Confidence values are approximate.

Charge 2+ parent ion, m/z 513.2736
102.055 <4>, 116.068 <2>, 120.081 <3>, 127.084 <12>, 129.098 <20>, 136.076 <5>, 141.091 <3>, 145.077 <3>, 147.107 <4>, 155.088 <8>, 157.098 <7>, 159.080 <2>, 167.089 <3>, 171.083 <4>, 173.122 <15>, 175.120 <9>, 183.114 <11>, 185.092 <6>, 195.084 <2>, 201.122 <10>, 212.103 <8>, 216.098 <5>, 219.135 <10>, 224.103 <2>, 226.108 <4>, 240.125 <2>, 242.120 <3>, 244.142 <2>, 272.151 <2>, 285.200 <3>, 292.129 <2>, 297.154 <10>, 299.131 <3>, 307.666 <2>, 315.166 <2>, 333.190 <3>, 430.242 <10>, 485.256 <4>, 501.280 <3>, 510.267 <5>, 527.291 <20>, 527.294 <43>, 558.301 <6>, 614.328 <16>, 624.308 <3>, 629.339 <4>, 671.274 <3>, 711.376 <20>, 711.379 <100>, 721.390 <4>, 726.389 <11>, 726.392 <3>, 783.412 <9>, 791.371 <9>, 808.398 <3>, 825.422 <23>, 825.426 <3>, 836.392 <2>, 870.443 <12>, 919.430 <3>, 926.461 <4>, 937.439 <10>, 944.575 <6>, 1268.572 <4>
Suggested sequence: VTNPSPPSAR - 99%
Theoretical neutral mass: 1024.5302 Da
Intensity explained: 51%
Measured neutral mass: 1024.533 Da
Peak assignments: {"int PS-CO": 157.10, "y1+": 175.12, "b2-H2O+": 183.11, "int PS": 185.09, "b2+": 201.12, "int NP": 212.10, "int TN": 216.10, "b3-H2O+": 297.15, "y6++": 307.67, "b3+": 315.17, "y3+": 333.19, "y4+": 430.24, "y5-NH3+": 510.27, "y5+": 527.29, "y6+": 614.33, "y7+": 711.38, "y8-NH3+": 808.40, "y8+": 825.42, "y9+": 926.46}

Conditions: For digestion, trypsin was used.